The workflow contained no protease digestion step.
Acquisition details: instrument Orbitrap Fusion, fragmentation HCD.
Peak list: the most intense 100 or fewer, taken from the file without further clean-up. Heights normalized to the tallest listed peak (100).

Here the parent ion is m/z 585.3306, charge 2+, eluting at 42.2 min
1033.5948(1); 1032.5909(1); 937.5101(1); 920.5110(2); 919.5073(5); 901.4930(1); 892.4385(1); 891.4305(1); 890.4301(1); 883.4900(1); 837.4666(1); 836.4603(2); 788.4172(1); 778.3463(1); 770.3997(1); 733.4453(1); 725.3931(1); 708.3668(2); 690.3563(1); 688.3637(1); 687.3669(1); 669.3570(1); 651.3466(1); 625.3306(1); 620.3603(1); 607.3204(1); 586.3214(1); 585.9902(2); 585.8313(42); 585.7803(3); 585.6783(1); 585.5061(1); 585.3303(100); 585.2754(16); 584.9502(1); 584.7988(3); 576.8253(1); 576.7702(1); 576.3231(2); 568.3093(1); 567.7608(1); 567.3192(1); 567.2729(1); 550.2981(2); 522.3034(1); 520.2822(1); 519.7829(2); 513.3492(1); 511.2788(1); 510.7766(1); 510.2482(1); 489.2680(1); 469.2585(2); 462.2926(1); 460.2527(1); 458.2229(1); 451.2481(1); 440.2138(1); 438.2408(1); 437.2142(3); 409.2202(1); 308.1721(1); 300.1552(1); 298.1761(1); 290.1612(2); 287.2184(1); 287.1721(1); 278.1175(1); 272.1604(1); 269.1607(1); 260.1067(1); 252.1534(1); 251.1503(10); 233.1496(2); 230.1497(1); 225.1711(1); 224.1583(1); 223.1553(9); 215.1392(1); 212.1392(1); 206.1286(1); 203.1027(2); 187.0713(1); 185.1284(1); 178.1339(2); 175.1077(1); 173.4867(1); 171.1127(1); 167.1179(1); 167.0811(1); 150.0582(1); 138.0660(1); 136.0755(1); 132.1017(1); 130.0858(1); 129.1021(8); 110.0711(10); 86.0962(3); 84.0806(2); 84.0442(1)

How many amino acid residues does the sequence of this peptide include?
The peptide has 11 residues.

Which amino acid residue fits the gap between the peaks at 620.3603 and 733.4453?
The gap is 113.0850, which matches leucine or isoleucine (L/I), residue mass 113.0841.

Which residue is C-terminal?
Residue: leucine or isoleucine (L/I).

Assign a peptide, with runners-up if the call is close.
1) HLGEIGTKTTL (very strong, 99%)

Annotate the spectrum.
132.1017: y1
233.1496: y2
462.2926: y4
620.3603: y6
733.4453: y7
919.5073: y9
1032.5909: y10
251.1503: b2
308.1721: b3
437.2142: b4
550.2981: b5
607.3204: b6
708.3668: b7
836.4603: b8
937.5101: b9
469.2585: b9++
519.7829: b10++
215.1392: y2-H2O
901.4930: y9-H2O
451.2481: y9-H2O++
290.1612: b3-H2O
690.3563: b7-H2O
510.7766: b10-H2O++
223.1553: a2
409.2202: a4
522.3034: a5
576.3231: parent-H2O++
585.3303: parent++
171.1127: int(LG)
175.1077: int(TT-CO)
187.0713: int(GE)
203.1027: int(TT)
212.1392: int(TK-H2O)
230.1497: int(TK)
269.1607: int(GTK-H2O)
272.1604: int(IGT)
287.1721: int(GTK)
300.1552: int(LGE)
84.0442: imm E-H2O
84.0806: imm K-NH3
86.0962: imm L/I
110.0711: imm H
224.1583: a2 isotope
252.1534: b2 isotope
511.2788: b10-H2O++ isotope
520.2822: b10++ isotope
576.8253: parent-H2O++ isotope
837.4666: b8 isotope
920.5110: y9 isotope
1033.5948: y10 isotope